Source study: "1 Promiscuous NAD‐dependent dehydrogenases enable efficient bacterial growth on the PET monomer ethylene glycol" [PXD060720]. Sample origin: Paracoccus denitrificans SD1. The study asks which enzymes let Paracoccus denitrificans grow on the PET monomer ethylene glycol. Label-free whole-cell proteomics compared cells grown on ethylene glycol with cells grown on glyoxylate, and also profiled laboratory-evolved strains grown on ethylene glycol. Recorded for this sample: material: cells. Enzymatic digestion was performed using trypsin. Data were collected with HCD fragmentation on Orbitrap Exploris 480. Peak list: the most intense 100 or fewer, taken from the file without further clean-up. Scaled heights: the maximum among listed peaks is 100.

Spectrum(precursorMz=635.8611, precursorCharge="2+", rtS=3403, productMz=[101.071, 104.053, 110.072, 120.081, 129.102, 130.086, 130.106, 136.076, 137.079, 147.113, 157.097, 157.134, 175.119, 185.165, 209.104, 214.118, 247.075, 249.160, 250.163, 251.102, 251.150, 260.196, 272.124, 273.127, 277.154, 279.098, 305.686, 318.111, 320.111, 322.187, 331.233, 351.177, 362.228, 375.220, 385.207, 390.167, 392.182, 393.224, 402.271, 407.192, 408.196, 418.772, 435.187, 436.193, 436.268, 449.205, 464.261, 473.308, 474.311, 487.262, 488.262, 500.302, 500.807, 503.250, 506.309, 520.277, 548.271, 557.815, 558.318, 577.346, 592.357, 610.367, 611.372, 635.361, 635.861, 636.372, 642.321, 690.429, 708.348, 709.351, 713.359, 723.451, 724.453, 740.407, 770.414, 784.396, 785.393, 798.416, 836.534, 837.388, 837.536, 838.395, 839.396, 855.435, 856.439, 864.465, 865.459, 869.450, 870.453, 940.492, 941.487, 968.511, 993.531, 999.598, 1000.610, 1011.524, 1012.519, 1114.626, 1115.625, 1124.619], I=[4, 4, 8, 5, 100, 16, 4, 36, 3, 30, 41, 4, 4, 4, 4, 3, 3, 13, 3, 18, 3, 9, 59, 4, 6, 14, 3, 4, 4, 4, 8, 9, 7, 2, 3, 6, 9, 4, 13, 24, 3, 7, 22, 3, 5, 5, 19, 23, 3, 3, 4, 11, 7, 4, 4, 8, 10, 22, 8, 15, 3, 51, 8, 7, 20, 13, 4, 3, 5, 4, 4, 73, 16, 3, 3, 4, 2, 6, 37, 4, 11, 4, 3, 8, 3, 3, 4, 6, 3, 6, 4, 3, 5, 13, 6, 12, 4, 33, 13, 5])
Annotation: a2 = 129.102 | y7 = 723.451 | b3 = 272.124 | y6 = 610.367 | b2 = 157.097 | y8 = 836.534 | Imm-Y = 136.076 | y10 = 1114.626 | y1 = 147.113 | a4 = 407.192 | y5 = 473.308 | b4 = 435.187 | y10^2 = 557.815 | precursor^2 = 635.861 | internal DY-CO = 251.102 | y7+i = 724.453 | y1-NH3 = 130.086 | internal DY = 279.098 | y4 = 402.271 | internal YI-CO = 249.160 | y9 = 999.598 | y10+i = 1115.625 | b10 = 1011.524 | y8+i = 837.536 | y9^2 = 500.302 | b5 = 548.271 | internal DYI = 392.182 | y2 = 260.196 | internal HAAA = 351.177 | a5 = 520.277 | y6+i = 611.372 | y10^2+i = 558.318 | y3 = 331.233 | Imm-H = 110.072 | y9^2+i = 500.807 | y8^2 = 418.772 | y7^2 = 362.228 | internal YI = 277.154 | b9 = 940.492 | b8 = 869.450 | y9+i = 1000.610 | b7 = 798.416 | b11 = 1124.619 | a2+i = 130.106 | b10+i = 1012.519 | internal IHAA = 393.224 | b3+i = 273.127 | internal HA = 209.104 | b9+i = 941.487 | internal IHA = 322.187 | a7 = 770.414 | b8+i = 870.453 | y5+i = 474.311 | y6^2 = 305.686 | Imm-Y+i = 137.079 | internal IH = 251.150 | internal AAA = 214.118 | internal YI-CO+i = 250.163 | b4+i = 436.193 | a4+i = 408.196
Rank 1: GVDYIIHAAALK
Estimated confidence: near certain, 99%
Modified residues: none
Elemental formula: C59H95N15O16
Calculated monoisotopic mass: 1269.7081 Da
Mass error: -0.4 ppm
Matched intensity: 82%
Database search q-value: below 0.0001
Protein: Polysaccharide biosynthesis protein CapD (Pden_0093, A1AY66)
Protein's organism: Paracoccus denitrificans
Precursor neutral mass: 1269.708 Da